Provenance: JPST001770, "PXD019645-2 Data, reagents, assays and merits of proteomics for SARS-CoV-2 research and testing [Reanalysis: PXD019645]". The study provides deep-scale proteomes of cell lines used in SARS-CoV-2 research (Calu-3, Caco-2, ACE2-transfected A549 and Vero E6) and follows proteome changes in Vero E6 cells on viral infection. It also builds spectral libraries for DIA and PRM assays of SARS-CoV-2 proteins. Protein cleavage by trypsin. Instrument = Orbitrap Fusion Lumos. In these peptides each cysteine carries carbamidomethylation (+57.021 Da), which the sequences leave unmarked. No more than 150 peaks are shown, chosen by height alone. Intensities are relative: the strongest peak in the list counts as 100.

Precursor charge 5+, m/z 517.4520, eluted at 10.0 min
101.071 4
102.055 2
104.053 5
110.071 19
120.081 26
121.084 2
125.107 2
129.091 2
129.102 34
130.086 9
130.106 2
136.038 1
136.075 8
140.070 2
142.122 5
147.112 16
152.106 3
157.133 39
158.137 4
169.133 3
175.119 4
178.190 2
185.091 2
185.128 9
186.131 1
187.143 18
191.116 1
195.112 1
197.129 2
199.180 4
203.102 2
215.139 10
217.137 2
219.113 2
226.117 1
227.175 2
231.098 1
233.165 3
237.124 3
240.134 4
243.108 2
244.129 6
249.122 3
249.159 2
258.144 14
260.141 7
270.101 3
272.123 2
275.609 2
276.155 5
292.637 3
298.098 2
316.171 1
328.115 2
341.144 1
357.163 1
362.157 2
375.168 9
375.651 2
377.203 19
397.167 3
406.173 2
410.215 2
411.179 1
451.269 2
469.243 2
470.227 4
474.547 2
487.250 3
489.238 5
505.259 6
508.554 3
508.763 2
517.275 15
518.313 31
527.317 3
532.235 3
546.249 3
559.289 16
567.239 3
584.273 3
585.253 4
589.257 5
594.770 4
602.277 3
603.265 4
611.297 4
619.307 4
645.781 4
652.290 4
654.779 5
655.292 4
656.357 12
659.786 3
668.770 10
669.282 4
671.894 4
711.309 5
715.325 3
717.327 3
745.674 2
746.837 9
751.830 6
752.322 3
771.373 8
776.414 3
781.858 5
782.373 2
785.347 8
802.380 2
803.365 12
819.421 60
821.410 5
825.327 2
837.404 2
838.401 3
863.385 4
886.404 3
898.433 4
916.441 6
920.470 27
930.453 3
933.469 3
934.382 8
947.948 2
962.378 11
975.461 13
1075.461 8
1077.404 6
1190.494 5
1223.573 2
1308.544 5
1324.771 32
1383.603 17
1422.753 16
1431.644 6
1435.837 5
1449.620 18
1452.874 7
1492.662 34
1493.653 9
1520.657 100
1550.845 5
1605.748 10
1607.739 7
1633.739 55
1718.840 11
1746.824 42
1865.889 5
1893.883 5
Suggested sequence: AIMKDPDDHTVCHLLFANQTEK
Estimated probability: 99%
PTMs: only the fixed ones
Elemental formula: C111H175N31O36S2
Calculated monoisotopic mass: 2582.2257 Da
Intensity explained: 52%
Bonds covered: 17 of 21
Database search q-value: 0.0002
Annotation:
* 101.071 = Imm-Q
* 102.055 = Imm-E
* 104.053 = Imm-M
* 110.071 = Imm-H
* 120.081 = Imm-F
* 121.084 = Imm-F M+1
* 129.102 = y1-H2O
* 130.086 = y1-NH3
* 130.106 = y1-H2O M+1
* 147.112 = y1
* 157.133 = a2
* 158.137 = a2 M+1
* 185.128 = b2
* 186.131 = b2 M+1
* 191.116 = int. FA-CO
* 199.180 = int. LL-CO
* 203.102 = int. TE-CO
* 219.113 = int. FA
* 227.175 = int. LL
* 231.098 = int. TE
* 243.108 = int. NQ
* 244.129 = y4-H2O^2+
* 258.144 = y2-H2O
* 260.141 = int. MK
* 270.101 = int. CH-CO
* 276.155 = y2
* 298.098 = int. CH
* 316.171 = b3
* 328.115 = int. DPD
* 375.168 = int. MKD
* 377.203 = y3
* 397.167 = int. VCH
* 411.179 = int. CHL
* 487.250 = y12^3+
* 505.259 = y4
* 559.289 = b5
* 602.277 = y5-NH3
* 619.307 = y5
* 751.830 = b13-H2O^2+
* 752.322 = b13-NH3^2+
* 771.373 = b7
* 837.404 = y7
* 886.404 = b8
* 898.433 = y15-NH3^2+
* 933.469 = y8-NH3
* 1223.573 = b11
* 1383.603 = b12
* 1492.662 = a13
* 1493.653 = a13 M+1
* 1520.657 = b13
* 1605.748 = a14
* 1633.739 = b14
* 1718.840 = a15
* 1746.824 = b15
* 1865.889 = a16
* 1893.883 = b16